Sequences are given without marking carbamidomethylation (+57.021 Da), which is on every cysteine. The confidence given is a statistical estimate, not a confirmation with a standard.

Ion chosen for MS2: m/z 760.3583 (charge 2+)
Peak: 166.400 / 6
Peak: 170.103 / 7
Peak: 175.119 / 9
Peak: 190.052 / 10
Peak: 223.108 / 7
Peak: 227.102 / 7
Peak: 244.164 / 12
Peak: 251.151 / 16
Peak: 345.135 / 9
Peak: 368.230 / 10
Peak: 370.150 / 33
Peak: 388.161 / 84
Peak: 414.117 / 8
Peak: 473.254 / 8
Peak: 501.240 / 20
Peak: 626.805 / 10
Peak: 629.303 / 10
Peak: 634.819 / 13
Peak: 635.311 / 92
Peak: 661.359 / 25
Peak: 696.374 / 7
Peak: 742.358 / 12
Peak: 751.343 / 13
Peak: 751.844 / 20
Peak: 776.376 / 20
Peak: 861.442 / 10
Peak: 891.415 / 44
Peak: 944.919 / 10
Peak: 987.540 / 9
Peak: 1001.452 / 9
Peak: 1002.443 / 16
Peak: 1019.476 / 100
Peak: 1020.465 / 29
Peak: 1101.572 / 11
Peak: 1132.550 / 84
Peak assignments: 175.12: y1 +R; 661.36: y6; 776.38: y7 +D; 891.42: y8 +D; 1019.48: y9 +Q; 1132.55: y10 +L; 635.31: y11++ +H; 388.16: b3 +SYH; 501.24: b4 +L; 629.30: b5 +Q; 1001.45: y9-H2O; 1002.44: y9-NH3; 626.81: y11-NH3++; 370.15: b3-H2O; 223.11: a2; 751.34: precursor-H2O++; 751.84: precursor-NH3++; 251.15: int. HL
First choice: SYHLQDDGTQTVR
Estimated probability: 0.99
Precursor error: -2.8 ppm
Matched intensity: 77%
Bond coverage: 7 of 12
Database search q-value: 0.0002

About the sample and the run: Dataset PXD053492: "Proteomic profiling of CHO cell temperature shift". The sample was taken from Cricetulus griseus. Recorded for this sample: strain: CHO-K1 (monoclonal antibody producing); material: cells; medium: SFM-II; treatment: temperature shift to 31 °C. The digestion used trypsin. Setup: Orbitrap Eclipse, HCD.